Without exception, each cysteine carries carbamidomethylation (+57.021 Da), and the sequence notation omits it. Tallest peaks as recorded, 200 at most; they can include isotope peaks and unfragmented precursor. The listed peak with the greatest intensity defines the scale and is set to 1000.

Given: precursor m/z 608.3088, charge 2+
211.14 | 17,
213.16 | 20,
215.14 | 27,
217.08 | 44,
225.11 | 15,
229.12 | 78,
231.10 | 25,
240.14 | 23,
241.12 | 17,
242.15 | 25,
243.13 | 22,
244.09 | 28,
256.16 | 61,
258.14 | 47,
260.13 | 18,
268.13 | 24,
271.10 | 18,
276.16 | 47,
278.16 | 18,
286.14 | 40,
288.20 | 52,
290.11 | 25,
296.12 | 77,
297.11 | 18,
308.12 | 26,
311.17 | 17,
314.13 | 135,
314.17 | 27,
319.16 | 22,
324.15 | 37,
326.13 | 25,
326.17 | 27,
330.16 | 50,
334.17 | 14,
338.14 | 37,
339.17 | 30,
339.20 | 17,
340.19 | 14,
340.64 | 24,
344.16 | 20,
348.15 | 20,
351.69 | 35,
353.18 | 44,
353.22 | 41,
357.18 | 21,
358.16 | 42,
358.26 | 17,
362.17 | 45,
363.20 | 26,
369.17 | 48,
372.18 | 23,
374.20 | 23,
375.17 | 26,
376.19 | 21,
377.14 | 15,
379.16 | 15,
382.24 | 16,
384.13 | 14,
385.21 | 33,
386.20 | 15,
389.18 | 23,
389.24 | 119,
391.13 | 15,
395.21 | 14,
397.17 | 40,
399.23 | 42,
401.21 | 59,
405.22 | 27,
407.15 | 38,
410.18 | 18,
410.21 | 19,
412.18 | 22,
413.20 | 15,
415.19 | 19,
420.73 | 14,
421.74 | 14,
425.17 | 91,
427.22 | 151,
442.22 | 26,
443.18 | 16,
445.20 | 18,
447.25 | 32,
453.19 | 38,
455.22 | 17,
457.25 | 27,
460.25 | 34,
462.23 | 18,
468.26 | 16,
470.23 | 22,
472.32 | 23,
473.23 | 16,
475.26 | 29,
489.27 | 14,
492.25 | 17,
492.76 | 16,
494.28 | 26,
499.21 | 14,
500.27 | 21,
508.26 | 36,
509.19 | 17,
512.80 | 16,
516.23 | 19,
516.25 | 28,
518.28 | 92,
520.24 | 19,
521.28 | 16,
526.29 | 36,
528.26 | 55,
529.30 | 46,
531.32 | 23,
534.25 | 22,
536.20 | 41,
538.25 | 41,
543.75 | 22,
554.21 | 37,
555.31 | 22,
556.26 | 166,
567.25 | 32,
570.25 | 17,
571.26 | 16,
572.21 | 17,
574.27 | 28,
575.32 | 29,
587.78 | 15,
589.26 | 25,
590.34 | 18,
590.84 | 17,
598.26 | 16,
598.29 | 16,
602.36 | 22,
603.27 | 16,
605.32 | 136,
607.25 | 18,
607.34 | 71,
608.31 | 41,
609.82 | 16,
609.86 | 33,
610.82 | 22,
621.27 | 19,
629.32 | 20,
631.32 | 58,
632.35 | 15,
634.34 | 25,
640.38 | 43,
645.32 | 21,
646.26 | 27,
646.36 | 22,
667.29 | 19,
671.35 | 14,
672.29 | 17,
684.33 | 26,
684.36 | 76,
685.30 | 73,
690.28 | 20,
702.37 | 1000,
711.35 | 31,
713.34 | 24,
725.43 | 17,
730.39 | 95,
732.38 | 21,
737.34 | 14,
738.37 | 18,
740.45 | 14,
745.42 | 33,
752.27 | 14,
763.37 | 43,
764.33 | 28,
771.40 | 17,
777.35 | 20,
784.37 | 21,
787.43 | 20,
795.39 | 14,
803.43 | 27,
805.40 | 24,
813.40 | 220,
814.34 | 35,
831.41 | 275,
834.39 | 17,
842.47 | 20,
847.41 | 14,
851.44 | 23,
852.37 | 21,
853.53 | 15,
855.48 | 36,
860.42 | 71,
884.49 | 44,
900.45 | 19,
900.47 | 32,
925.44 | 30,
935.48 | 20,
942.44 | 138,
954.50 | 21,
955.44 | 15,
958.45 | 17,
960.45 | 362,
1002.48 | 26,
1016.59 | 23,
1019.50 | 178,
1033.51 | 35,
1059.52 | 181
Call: GVVEEPSELEK
Certainty: almost certain
Mods: none
Monoisotopic mass: 1214.6030 Da
Matched intensity: 44%
Bonds covered: 8 of 10
Observed mass: 1214.603 Da
Order taken from the database: G1-V2, E10-K11
Annotation: 215.14 = int EL-CO | 229.12 = int VE | 243.13 = int EL | 256.16 = b3 | 258.14 = y2-H2O | 276.16 = y2 | 296.12 = int EPS-H2O | 314.13 = int EPS | 330.16 = int SEL | 351.69 = y6(2+) | 358.16 = int VEE | 385.21 = b4 | 389.24 = y3 | 427.22 = int PSEL | 443.18 = int EEPS | 500.27 = y4-H2O | 518.28 = y4 | 556.26 = int PSELE | 605.32 = y5 | 608.31 = parent(2+) | 684.36 = y6-H2O | 702.37 = y6 | 813.40 = y7-H2O | 831.41 = y7 | 942.44 = y8-H2O | 960.45 = y8 | 1059.52 = y9

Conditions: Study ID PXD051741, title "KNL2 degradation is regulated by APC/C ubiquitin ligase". The material is from Arabidopsis thaliana. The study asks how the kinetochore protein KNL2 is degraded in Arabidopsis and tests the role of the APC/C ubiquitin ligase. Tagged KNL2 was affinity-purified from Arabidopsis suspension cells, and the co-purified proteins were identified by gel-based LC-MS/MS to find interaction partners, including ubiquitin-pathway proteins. Sample details: extract: IgG bead affinity purification, in-gel tryptic digest. Enzyme used for proteolysis: trypsin. Acquisition instrument: maXis.